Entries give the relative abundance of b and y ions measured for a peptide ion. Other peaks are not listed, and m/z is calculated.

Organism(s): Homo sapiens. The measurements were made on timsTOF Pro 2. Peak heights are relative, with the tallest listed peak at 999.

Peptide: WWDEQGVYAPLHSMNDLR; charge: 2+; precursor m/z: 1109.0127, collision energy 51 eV
288.203 : 845 (y_2)
373.166 : 684 (b_2)
488.193 : 999 (b_3)
735.345 : 389 (y_6)
745.294 : 265 (b_5)
872.404 : 426 (y_7)
901.384 : 617 (b_7)
985.488 : 55 (y_8)
1064.447 : 660 (b_8)
1082.541 : 647 (y_9)
1135.484 : 641 (b_9)
1153.578 : 641 (y_10)
1316.642 : 228 (y_11)
1472.731 : 579 (y_13)

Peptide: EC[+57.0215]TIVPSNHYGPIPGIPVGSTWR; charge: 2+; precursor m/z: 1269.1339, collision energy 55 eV
504.212 : 594 (b_4)
606.299 : 699 (y_5)
787.365 : 600 (b_7)
802.421 : 999 (y_7)
1038.467 : 496 (b_9)
1069.579 : 150 (y_10)
1201.531 : 222 (b_10)

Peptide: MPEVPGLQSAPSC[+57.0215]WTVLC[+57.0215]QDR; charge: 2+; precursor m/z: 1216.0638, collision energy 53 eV
457.212 : 302 (b_4)
578.235 : 639 (y_4)
691.319 : 999 (y_5)
852.428 : 848 (b_8)
1237.545 : 360 (y_9)

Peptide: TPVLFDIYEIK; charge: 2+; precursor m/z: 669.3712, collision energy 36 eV
199.108 : 129 (b_2)
260.197 : 113 (y_2)
298.176 : 532 (b_3)
389.239 : 285 (y_3)
411.260 : 355 (b_4)
552.303 : 419 (y_4)
558.329 : 133 (b_5)
665.387 : 180 (y_5)
673.356 : 422 (b_6)
780.414 : 563 (y_6)
786.440 : 361 (b_7)
927.482 : 999 (y_7)
949.503 : 13 (b_8)
1040.566 : 974 (y_8)
1078.546 : 217 (b_9)
1139.635 : 260 (y_9)
1236.688 : 123 (y_10)

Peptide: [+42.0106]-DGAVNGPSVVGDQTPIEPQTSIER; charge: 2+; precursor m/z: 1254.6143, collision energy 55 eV
556.236 : 567 (b_6)
605.325 : 495 (y_5)
733.384 : 360 (y_6)
740.321 : 230 (b_8)
830.437 : 999 (y_7)
839.389 : 293 (b_9)
938.458 : 557 (b_10)
959.479 : 139 (y_8)
995.479 : 663 (b_11)
1110.506 : 159 (b_12)
1169.616 : 399 (y_10)
1238.565 : 274 (b_13)
1270.664 : 394 (y_11)
1339.612 : 235 (b_14)
1570.771 : 504 (y_14)
1669.839 : 250 (y_15)

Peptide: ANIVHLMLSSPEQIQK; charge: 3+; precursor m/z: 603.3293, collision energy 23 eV
275.171 : 547 (y_2)
371.708 : 999 (y_6^2+)
390.215 : 616 (b_7^2+)
415.224 : 785 (y_7^2+)
446.757 : 827 (b_8^2+)
458.740 : 520 (y_8^2+)
490.273 : 670 (b_9^2+)
515.282 : 593 (y_9^2+)
516.314 : 406 (y_4)
533.789 : 796 (b_10^2+)
535.299 : 620 (b_5)
645.357 : 528 (y_5)
648.383 : 459 (b_6)
710.866 : 543 (b_13^2+)
742.409 : 835 (y_6)
755.408 : 432 (y_13^2+)
767.408 : 693 (b_14^2+)
779.423 : 482 (b_7)
811.950 : 796 (y_14^2+)
829.441 : 536 (y_7)
831.438 : 486 (b_15^2+)
868.972 : 341 (y_15^2+)
892.507 : 413 (b_8)
916.473 : 700 (y_8)
979.539 : 375 (b_9)
1029.557 : 647 (y_9)
1066.571 : 387 (b_10)

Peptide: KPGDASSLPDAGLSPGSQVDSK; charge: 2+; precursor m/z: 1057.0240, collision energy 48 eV
448.240 : 999 (y_4)
756.389 : 758 (b_8)
817.405 : 623 (y_8)
904.437 : 638 (y_9)
968.468 : 914 (b_10)
1039.505 : 723 (b_11)
1096.527 : 432 (b_12)
1209.611 : 631 (b_13)
1296.643 : 730 (b_14)

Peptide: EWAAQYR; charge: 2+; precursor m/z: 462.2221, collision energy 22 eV
316.129 : 355 (b_2)
338.182 : 281 (y_2)
387.166 : 420 (b_3)
466.241 : 374 (y_3)
537.278 : 999 (y_4)
608.315 : 922 (y_5)
794.394 : 100 (y_6)

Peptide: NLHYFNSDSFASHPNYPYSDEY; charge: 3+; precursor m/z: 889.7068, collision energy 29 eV
311.124 : 841 (y_2)
426.151 : 679 (y_3)
513.183 : 733 (y_4)
539.733 : 837 (b_9^2+)
613.267 : 837 (b_10^2+)
648.786 : 502 (b_11^2+)
676.246 : 433 (y_5)
692.302 : 753 (b_12^2+)
721.797 : 876 (y_12^2+)
760.831 : 679 (b_13^2+)
773.299 : 905 (y_6)
795.331 : 773 (y_13^2+)
866.379 : 655 (b_15^2+)
876.400 : 280 (b_7)
936.362 : 472 (y_7)
947.911 : 748 (b_16^2+)
991.427 : 453 (b_8)
1077.969 : 782 (b_18^2+)
1078.459 : 517 (b_9)
1121.485 : 792 (b_19^2+)
1178.998 : 669 (b_20^2+)
1243.520 : 999 (b_21^2+)
1296.564 : 280 (b_11)
1371.549 : 354 (y_11)

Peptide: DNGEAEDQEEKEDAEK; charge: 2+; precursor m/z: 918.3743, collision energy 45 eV
347.193 : 950 (y_3)
416.141 : 858 (b_4)
719.357 : 386 (y_6)
731.248 : 423 (b_7)
859.306 : 631 (b_8)
977.442 : 723 (y_8)
988.349 : 276 (b_9)
1105.501 : 999 (y_9)
1420.607 : 576 (y_12)

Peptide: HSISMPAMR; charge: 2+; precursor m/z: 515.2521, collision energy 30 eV
225.098 : 766 (b_2)
377.197 : 539 (y_3)
425.214 : 339 (b_4)
474.249 : 294 (y_4)
556.255 : 560 (b_5)
605.290 : 439 (y_5)
692.322 : 999 (y_6)
724.345 : 394 (b_7)
805.406 : 705 (y_7)
855.385 : 638 (b_8)
892.438 : 772 (y_8)

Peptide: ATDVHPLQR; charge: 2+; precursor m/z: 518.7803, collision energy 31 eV
303.178 : 999 (y_2)
513.314 : 687 (y_4)
524.246 : 336 (b_5)
621.299 : 406 (b_6)
650.373 : 718 (y_5)
864.469 : 593 (y_7)

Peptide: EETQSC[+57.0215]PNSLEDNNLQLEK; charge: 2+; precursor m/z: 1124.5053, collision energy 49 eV
389.239 : 650 (y_3)
517.298 : 725 (y_4)
575.231 : 999 (b_5)
630.382 : 349 (y_5)
735.261 : 719 (b_6)
744.425 : 527 (y_6)
858.468 : 575 (y_7)
973.495 : 322 (y_8)
1033.389 : 363 (b_9)
1102.537 : 322 (y_9)
1302.654 : 335 (y_11)
1513.749 : 301 (y_13)

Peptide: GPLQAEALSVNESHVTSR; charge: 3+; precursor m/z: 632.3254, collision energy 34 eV
343.683 : 522 (y_6^2+)
396.224 : 609 (b_4)
462.267 : 224 (y_4)
467.261 : 344 (b_5)
558.276 : 999 (y_10^2+)
599.326 : 339 (y_5)
614.818 : 930 (y_11^2+)
650.336 : 672 (y_12^2+)
667.341 : 57 (b_7)
686.358 : 494 (y_6)
714.857 : 706 (y_13^2+)
750.376 : 436 (y_14^2+)
815.401 : 316 (y_7)
929.444 : 276 (y_8)
1028.512 : 597 (y_9)
1115.544 : 459 (y_10)